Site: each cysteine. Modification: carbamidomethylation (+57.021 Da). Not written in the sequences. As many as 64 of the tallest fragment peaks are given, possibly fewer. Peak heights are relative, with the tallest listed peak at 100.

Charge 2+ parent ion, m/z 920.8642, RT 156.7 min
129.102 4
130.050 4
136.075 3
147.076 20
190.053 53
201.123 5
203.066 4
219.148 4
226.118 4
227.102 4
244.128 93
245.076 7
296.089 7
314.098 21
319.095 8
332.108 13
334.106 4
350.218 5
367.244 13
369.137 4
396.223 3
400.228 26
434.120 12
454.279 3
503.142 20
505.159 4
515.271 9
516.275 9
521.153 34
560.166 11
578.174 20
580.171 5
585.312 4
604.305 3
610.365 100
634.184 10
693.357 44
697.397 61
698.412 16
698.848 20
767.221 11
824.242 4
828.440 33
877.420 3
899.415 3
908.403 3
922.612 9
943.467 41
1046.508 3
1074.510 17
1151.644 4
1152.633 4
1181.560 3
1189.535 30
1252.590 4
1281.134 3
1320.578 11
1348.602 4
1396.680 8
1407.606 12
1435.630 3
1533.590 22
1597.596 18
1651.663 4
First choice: [Acetyl]-M[Oxidation]EDSMDMDMSPLRPQ
Reliability: 99%
Modified residues: acetylation on the N-terminus and oxidation on M1 | Chemical formula: C72H117N19O29S4 | Explained intensity: 75% | Bond coverage: 13 of 14 | Protein: Nucleophosmin (NPM1, P06748) | Organism: Homo sapiens
Annotated peaks: 130.05 = y1-NH3+ | 147.08 = y1+ | 190.05 = b1+ | 203.07 = internal-DS | 226.12 = y2-H2O+ | 227.10 = y2-NH3+ | 244.13 = y2+ | 245.08 = internal-ED | 314.10 = internal-EDS-H2O | 319.10 = b2+ | 332.11 = internal-EDS | 334.11 = internal-DSM | 367.24 = internal-PLR | 400.23 = y3+ | 434.12 = b3+ | 454.28 = internal-SPLR | 503.14 = b4-H2O+ | 521.15 = b4+ | 610.37 = y5+ | 634.18 = b5-H2O+ | 697.40 = y6+ | 767.22 = b6+ | 828.44 = y7+ | 943.47 = y8+ | 1074.51 = y9+ | 1189.54 = y10+ | 1320.58 = y11+ | 1407.61 = y12+ | 1533.59 = b13-CH4SO+ | 1597.60 = b13+ | 1651.66 = y14+

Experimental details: Source species: Homo sapiens. Experimental condition: strain: K562; treatment: none (nuclear proteome); extract: nuclear extract, FASP digest; method: label-free, UPS2 spike-in. Fragmentation was done with HCD.